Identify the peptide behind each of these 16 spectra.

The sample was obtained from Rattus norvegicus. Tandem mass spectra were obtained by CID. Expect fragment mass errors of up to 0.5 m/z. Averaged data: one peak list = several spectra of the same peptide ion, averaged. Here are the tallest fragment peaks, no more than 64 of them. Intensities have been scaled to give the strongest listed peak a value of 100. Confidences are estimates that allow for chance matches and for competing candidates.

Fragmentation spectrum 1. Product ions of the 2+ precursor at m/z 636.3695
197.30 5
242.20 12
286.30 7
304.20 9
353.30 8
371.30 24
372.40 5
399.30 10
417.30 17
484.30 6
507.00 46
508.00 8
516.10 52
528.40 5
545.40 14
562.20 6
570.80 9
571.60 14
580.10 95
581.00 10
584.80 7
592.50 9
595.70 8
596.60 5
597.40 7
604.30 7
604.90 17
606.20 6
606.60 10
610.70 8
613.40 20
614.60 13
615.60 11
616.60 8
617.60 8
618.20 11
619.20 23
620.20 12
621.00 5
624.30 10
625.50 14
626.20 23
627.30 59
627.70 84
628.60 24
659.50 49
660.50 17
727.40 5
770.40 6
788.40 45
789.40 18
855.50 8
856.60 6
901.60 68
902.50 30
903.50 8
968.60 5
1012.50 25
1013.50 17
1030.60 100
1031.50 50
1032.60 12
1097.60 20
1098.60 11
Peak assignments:
ion	m/z
b2	242.20
y2-H2O	286.30
y2	304.20
b3-H2O	353.30
b3	371.30
b3 isotope	372.40
y3-H2O	399.30
y3	417.30
b4	484.30
y8-H2O++	507.00
y8++	516.10
y4-NH3	528.40
y4	545.40
y9++	580.10
b5	613.40
p-H2O++	627.70
y5	659.50
y5 isotope	660.50
b6	727.40
y6-H2O	770.40
y6	788.40
y6 isotope	789.40
b7	855.50
b7 isotope	856.60
y7	901.60
y7 isotope	902.50
b8	968.60
y8	1030.60
y8 isotope	1031.50
b9	1097.60
b9 isotope	1098.60
Match: IKELENKIER
Estimated probability: 99%
Mods: none

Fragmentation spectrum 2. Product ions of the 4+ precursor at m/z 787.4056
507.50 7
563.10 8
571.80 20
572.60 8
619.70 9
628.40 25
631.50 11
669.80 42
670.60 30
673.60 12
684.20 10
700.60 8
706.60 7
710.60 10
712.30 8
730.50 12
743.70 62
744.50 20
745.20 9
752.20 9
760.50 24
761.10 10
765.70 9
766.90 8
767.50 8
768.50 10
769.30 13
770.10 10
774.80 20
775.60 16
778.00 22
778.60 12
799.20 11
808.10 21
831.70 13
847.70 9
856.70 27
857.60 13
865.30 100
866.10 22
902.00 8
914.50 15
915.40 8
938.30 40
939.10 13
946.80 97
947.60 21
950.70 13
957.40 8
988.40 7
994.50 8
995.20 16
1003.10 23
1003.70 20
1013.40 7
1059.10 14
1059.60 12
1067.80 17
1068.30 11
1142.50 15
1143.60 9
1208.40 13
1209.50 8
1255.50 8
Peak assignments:
ion	m/z
b9++	507.50
b10++	571.80
b11++	628.40
b6	684.20
y17+++	712.30
y12++	743.70
y13++	808.10
b14++	831.70
y14++	865.30
b8	914.50
b8 isotope	915.40
y15++	946.80
y16++	1003.10
b9	1013.40
y17++	1067.80
b10	1142.50
b10 isotope	1143.60
b11	1255.50
Match: NALKQETEVELYNEFPEPIKLDKNER
Estimated probability: 90%
Mods: none

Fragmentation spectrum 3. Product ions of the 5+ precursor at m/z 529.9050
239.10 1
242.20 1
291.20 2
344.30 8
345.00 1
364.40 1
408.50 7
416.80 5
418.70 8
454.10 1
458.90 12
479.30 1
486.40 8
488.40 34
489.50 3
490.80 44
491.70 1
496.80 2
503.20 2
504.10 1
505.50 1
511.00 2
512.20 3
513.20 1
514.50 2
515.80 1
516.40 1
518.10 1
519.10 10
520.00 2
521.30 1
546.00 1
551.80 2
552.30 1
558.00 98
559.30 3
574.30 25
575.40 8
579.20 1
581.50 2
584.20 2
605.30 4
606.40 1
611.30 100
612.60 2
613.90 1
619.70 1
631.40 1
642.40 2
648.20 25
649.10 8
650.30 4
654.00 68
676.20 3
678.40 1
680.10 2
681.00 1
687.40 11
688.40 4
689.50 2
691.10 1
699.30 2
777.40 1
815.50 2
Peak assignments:
ion	m/z
b6++	344.30
b7++	408.50
b8++	488.40
y15+++	558.00
b5	574.30
b5 isotope	575.40
y5	581.50
y16+++	611.30
y17+++	654.00
b6	687.40
b6 isotope	688.40
b7	815.50
Match: HLLPLIQC(+57.02)PTLIVHGEKDPLVPR
Estimated probability: 98%
Mods: carbamidomethylation on C8

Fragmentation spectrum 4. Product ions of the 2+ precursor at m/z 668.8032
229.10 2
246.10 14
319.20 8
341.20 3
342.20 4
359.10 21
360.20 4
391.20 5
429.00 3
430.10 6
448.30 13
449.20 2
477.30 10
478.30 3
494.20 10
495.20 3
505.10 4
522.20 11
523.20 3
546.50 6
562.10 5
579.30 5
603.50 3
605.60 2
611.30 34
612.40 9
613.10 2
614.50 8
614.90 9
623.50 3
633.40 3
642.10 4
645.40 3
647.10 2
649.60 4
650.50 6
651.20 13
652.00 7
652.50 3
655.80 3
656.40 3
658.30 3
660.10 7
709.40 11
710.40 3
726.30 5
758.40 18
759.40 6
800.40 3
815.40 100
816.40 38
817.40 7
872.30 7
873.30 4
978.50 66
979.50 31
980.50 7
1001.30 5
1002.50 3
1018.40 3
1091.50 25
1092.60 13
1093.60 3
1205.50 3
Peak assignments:
ion	m/z
b2-NH3	229.10
b2	246.10
y3	319.20
b3-H2O	341.20
b3-NH3	342.20
b3	359.10
b3 isotope	360.20
y4	448.30
y4 isotope	449.20
a4	494.20
b4	522.20
b4 isotope	523.20
b5	579.30
y5	611.30
y5 isotope	612.40
b6-NH3	709.40
b6-NH3 isotope	710.40
b6	726.30
y6	758.40
y6 isotope	759.40
y7	815.40
y7 isotope	816.40
b7-NH3	872.30
b7-NH3 isotope	873.30
y8	978.50
y8 isotope	979.50
b8	1018.40
y9	1091.50
y9 isotope	1092.60
y10	1205.50
Match: MNLYGFYEGSR
Estimated probability: 99%
Mods: none

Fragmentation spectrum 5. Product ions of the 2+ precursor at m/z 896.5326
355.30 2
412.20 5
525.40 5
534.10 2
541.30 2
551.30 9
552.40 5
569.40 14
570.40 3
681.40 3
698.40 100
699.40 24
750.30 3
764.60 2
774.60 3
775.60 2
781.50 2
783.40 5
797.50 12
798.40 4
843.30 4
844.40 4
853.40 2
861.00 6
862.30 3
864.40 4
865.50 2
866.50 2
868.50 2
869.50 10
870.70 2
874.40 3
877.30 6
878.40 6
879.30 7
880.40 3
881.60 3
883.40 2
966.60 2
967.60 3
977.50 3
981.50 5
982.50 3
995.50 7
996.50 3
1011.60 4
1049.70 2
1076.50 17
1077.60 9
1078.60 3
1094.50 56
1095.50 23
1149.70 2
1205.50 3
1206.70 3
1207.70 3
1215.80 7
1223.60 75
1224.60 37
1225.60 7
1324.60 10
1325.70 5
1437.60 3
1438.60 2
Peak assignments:
ion	m/z
b3	355.30
a5	541.30
b5-H2O	551.30
b5	569.40
b5 isotope	570.40
y6-NH3	681.40
y6	698.40
y6 isotope	699.40
b7	781.50
y14++	783.40
y7	797.50
y7 isotope	798.40
b8-H2O	864.40
a9	967.60
b9-H2O	977.50
b9	995.50
b9 isotope	996.50
y9	1011.60
b10-H2O	1076.50
b10	1094.50
b10 isotope	1095.50
y11-H2O	1205.50
y11	1223.60
y11 isotope	1224.60
y12	1324.60
y12 isotope	1325.70
Match: ILQLTPDTLVPLNNLK
Estimated probability: 90%
Mods: none

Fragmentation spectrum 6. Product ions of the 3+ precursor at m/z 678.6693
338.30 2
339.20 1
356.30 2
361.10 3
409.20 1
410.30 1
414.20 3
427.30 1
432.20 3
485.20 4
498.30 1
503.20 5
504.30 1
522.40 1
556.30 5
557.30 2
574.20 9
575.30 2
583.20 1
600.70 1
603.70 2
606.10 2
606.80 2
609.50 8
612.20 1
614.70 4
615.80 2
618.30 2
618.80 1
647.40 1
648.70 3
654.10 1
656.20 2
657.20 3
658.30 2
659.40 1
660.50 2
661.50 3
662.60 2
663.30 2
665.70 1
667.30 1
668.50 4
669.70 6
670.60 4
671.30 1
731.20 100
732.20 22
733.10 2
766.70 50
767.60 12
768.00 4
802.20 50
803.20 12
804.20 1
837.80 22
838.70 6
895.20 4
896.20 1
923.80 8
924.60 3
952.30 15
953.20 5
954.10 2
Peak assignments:
ion	m/z
b4	361.10
b5-H2O	414.20
b5	432.20
b6-H2O	485.20
b6	503.20
b6 isotope	504.30
b7-H2O	556.30
b7-H2O isotope	557.30
b7	574.20
b7 isotope	575.30
y11-H2O++	609.50
y11++	618.30
y14++	731.20
y15++	766.70
y16++	802.20
y17++	837.80
y18++	895.20
y20++	952.30
Match: MGGDAAAPGAAGTQAELPHRR
Estimated probability: 99%
Mods: none

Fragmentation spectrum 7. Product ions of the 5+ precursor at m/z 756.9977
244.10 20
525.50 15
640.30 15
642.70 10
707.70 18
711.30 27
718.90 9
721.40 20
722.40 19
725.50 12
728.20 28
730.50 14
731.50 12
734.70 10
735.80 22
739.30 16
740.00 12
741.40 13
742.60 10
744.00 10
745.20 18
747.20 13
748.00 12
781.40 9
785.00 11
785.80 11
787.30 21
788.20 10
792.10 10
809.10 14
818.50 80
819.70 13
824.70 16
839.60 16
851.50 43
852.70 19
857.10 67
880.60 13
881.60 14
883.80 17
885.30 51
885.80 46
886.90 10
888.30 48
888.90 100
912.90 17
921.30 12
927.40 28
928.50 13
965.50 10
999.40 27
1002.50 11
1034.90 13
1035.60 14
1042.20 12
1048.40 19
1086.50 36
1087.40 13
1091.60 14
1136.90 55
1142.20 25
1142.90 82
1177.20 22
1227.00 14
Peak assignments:
ion	m/z
y2	244.10
y6	640.30
b20+++	728.20
b21+++	747.20
y7	787.30
y7 isotope	788.20
b24+++	818.50
b25+++	851.50
y17++	857.10
y18++	885.30
y8	888.30
b8	921.30
y9	1002.50
b19++	1034.90
b31+++	1086.50
b20++	1091.60
b23++	1177.20
b24++	1227.00
Match: LVQFQAPHLEEPHVGLESGIGGGVVDLNTFDPALPK
Estimated probability: 99%
Mods: none

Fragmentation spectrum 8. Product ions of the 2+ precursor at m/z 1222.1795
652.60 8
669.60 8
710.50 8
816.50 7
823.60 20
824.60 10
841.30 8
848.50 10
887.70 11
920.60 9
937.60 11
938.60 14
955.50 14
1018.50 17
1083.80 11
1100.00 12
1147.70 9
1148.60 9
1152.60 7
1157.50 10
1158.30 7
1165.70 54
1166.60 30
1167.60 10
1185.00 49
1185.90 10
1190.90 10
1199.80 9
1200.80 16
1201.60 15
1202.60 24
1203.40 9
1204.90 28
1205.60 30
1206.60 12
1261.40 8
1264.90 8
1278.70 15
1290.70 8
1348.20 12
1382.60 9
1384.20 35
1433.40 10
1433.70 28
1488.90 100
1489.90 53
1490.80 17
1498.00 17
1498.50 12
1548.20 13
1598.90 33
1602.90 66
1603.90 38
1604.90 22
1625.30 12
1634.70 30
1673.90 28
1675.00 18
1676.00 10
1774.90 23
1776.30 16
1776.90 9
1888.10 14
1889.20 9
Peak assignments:
ion	m/z
y8	816.50
b8-H2O	823.60
b8-H2O isotope	824.60
b9-H2O	937.60
b9-NH3	938.60
b9	955.50
y10	1018.50
b11-H2O	1147.70
y11-NH3 or b11-NH3	1148.60
y11 or b11	1165.70
y12	1278.70
y14	1488.90
y14 isotope	1489.90
y15	1602.90
y15 isotope	1603.90
y16	1673.90
y16 isotope	1675.00
y17	1774.90
y18	1888.10
y18 isotope	1889.20
Match: LETLVLTANPLIFMAETALTGPK
Estimated probability: 90%
Mods: none

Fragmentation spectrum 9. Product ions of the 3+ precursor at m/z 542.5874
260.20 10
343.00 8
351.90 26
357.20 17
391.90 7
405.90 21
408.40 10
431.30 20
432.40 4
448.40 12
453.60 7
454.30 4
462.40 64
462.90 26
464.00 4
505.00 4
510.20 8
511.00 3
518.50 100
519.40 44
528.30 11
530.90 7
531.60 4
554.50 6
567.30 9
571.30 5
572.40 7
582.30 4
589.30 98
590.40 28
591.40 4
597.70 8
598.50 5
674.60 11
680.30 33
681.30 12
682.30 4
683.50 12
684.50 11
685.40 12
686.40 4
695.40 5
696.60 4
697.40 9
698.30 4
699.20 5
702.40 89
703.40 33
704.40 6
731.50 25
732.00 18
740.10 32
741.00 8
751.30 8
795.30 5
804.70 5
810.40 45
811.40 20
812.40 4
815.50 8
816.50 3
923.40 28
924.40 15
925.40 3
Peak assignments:
ion	m/z
y6++	351.90
y7++	408.40
b4	448.40
b8++	462.90
y9++	554.50
y5-H2O	571.30
y5-NH3	572.40
y5	589.30
y5 isotope	590.40
y6-NH3	685.40
y6-NH3 isotope	686.40
y6	702.40
y6 isotope	703.40
y13++	740.10
y7	815.50
y7 isotope	816.50
Match: M(+15.99)EGNAEYILPTDTR
Estimated probability: 90%
Mods: oxidation on M1

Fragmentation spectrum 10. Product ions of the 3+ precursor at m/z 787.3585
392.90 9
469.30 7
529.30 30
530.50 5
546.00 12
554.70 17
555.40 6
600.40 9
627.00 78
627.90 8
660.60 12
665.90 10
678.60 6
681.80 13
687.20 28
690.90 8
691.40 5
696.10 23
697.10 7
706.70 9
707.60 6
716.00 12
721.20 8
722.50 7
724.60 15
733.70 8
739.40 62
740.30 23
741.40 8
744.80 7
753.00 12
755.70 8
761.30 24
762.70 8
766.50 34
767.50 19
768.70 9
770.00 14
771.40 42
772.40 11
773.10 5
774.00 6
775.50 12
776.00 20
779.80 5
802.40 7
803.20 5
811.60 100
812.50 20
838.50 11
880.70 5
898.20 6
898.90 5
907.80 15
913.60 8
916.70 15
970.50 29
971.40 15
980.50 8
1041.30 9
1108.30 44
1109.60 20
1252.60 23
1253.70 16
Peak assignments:
ion	m/z
y7++	392.90
y4	529.30
b12-H2O++	546.00
b12++	554.70
y5	600.40
y12++	627.00
b14++	660.60
y6 or b15-H2O++	687.20
y13++	690.90
b15++	696.10
b8-H2O	721.20
b16++	724.60
b8	739.40
b8 isotope	740.30
y7-H2O	766.50
y7-H2O isotope	767.50
y16-H2O++	802.40
y16++	811.60
y8	913.60
b20++	916.70
y9	970.50
y9 isotope	971.40
b11	980.50
y10	1041.30
y22++ or b12	1108.30
y12	1252.60
y12 isotope	1253.70
Match: GSGHSQGQPGSQPNAGEPSAPQER
Estimated probability: 99%
Mods: none

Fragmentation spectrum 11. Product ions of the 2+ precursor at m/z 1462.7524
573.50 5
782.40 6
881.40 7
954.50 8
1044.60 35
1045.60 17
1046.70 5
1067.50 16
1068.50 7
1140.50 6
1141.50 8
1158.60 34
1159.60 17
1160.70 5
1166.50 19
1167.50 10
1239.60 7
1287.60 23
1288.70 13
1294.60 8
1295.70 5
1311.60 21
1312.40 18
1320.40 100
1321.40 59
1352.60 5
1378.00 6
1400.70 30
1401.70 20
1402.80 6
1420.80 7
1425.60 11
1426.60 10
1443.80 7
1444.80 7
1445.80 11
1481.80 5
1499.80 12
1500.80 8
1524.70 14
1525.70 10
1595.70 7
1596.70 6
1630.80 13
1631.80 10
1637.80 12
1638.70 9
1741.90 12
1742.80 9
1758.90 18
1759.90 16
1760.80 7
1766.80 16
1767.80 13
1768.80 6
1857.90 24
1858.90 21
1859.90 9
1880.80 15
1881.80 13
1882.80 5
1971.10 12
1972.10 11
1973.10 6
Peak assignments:
ion	m/z
y7-H2O	782.40
b9	954.50
y9	1044.60
y9 isotope	1045.60
b10	1067.50
b10 isotope	1068.50
y10-H2O	1140.50
y10-NH3	1141.50
y10	1158.60
y10 isotope	1159.60
b11	1166.50
b11 isotope	1167.50
y11	1287.60
y11 isotope	1288.70
b12	1294.60
b12 isotope	1295.70
y23++	1320.40
y12	1400.70
y12 isotope	1401.70
b13	1425.60
b13 isotope	1426.60
y13-H2O	1481.80
y13	1499.80
y13 isotope	1500.80
b14	1524.70
b14 isotope	1525.70
y14	1630.80
y14 isotope	1631.80
b15	1637.80
b15 isotope	1638.70
y15-NH3	1741.90
y15-NH3 isotope	1742.80
y15	1758.90
y15 isotope	1759.90
b16	1766.80
b16 isotope	1767.80
y16	1857.90
y16 isotope	1858.90
b17	1880.80
b17 isotope	1881.80
y17	1971.10
y17 isotope	1972.10
Match: LGDPAEYAHLVQMVIENPFLNGEVIR
Estimated probability: 90%
Mods: none

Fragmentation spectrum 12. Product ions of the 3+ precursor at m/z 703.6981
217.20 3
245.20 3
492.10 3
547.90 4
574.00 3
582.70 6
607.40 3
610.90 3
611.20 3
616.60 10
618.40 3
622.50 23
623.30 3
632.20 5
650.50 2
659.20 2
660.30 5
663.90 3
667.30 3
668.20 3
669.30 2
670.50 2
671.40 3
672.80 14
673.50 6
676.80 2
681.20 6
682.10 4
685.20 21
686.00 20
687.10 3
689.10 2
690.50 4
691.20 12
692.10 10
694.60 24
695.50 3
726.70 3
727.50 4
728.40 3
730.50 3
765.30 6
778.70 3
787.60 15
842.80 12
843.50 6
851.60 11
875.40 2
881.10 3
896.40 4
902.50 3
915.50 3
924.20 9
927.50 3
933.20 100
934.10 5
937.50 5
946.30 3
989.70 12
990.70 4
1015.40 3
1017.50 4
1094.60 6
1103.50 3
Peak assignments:
ion	m/z
b2	245.20
y11++	616.60
y16+++	622.50
y12++	672.80
y13++	730.50
b6	765.30
y14++	787.60
y15-H2O++ or y15-NH3++	842.80
y15++	851.60
y8	896.40
y16-H2O++	924.20
y16++	933.20
y17++	989.70
b8	1015.40
Match: MLYQNDLHPTPTLHLTSK
Estimated probability: 99%
Mods: none

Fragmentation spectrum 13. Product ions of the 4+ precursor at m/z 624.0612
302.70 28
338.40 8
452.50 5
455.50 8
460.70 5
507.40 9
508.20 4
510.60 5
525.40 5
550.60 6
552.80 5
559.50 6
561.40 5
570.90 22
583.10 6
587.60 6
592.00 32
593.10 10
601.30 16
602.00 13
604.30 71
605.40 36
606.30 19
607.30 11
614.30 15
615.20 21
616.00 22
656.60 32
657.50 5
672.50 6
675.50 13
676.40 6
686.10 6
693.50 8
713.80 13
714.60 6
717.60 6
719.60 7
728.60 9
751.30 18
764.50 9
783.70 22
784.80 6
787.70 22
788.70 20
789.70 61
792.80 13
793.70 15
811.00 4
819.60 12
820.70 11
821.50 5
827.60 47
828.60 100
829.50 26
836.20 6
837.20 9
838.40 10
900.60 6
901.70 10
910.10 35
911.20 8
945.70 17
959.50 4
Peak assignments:
ion	m/z
y5++	302.70
y8++	455.50
b8++	460.70
y4 or b4	507.40
b10++	592.00
y5	604.30
y5 isotope	605.40
y11++	656.60
y6	675.50
y6 isotope	676.40
b6	693.50
y12++	713.80
b12++	728.60
y19+++	751.30
y13++	787.70
b13++	792.80
b14-H2O++	819.60
b14++	828.60
y14++	837.20
y7	838.40
b15++	910.10
b16++	945.70
Match: KNTYADKVFDC(+57.02)IEAYAPGFKR
Estimated probability: 99%
Mods: carbamidomethylation on C11

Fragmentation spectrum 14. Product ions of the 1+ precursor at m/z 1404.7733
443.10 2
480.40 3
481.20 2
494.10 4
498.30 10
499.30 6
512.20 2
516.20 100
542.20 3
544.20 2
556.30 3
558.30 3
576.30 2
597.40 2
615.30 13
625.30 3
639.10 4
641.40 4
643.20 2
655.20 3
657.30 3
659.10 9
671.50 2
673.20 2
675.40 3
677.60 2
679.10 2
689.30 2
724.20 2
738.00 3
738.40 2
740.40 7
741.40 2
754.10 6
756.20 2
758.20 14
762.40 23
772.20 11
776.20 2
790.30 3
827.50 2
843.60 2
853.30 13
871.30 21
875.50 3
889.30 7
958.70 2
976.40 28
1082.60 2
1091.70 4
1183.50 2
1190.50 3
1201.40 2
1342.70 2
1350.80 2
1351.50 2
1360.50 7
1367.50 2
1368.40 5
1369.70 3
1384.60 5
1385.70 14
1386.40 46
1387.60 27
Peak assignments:
ion	m/z
y5-H2O	498.30
y5	516.20
y6 or a6	615.30
b6-H2O	625.30
y7 or a7	762.40
b7-H2O	772.20
b8-H2O	871.30
y9	976.40
p-H2O	1386.40
Match: LTVDTIFVPNTGK
Estimated probability: 99%
Mods: none

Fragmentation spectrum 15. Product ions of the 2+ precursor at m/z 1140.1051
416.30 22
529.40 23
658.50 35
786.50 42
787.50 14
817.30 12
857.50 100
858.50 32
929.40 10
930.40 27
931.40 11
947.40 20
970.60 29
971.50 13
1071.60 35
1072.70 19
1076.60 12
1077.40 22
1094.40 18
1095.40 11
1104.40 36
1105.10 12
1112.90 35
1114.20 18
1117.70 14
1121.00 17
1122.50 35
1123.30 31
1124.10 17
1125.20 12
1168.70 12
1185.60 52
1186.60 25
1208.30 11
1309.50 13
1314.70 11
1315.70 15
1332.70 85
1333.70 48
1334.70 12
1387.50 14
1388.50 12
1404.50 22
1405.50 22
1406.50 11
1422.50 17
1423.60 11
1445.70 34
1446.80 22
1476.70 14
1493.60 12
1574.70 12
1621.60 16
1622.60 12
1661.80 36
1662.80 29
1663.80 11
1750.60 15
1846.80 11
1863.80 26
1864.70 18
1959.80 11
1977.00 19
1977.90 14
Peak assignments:
ion	m/z
y3	416.30
y4	529.40
y5	658.50
y6	786.50
y6 isotope	787.50
b7-NH3	817.30
y7	857.50
y7 isotope	858.50
b8-H2O	929.40
b8-NH3	930.40
b8-NH3 isotope	931.40
b8	947.40
y8	970.60
y8 isotope	971.50
y9	1071.60
y9 isotope	1072.70
b9-H2O	1076.60
b9-NH3	1077.40
b9	1094.40
b9 isotope	1095.40
y10-NH3	1168.70
y10	1185.60
y10 isotope	1186.60
b11	1309.50
y11-H2O	1314.70
y11-NH3	1315.70
y11	1332.70
y11 isotope	1333.70
b12	1422.50
b12 isotope	1423.60
y12	1445.70
y12 isotope	1446.80
b13-NH3	1476.70
b13	1493.60
y13	1574.70
b14	1621.60
b14 isotope	1622.60
y14	1661.80
y14 isotope	1662.80
b16-NH3	1846.80
b16	1863.80
b16 isotope	1864.70
b17	1977.00
b17 isotope	1977.90
Match: LNYQVSEIFNTIAQELLQR
Estimated probability: 99%
Mods: none

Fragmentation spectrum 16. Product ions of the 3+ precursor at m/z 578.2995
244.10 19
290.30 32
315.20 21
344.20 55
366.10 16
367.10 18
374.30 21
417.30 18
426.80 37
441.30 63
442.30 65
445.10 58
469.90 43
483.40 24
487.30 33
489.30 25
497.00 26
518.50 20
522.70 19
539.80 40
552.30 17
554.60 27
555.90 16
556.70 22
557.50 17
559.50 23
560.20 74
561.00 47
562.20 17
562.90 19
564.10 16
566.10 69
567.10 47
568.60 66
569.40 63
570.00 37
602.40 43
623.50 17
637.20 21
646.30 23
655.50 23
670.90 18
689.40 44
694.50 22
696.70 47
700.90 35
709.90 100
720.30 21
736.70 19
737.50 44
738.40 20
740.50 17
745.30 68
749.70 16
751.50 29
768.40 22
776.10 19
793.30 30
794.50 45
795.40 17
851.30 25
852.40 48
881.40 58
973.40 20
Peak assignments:
ion	m/z
b2	244.10
b3	315.20
y7++	426.80
b9++	441.30
y4	442.30
y8++	483.40
b10++	522.70
y9++	539.80
y5	602.40
b12++	646.30
y6	689.40
y13++	709.90
y14++	745.30
b14++	751.50
b8	768.40
y7	852.40
Match: GWAPGSVLIYSC(+57.02)PLGR
Estimated probability: 99%
Mods: carbamidomethylation on C12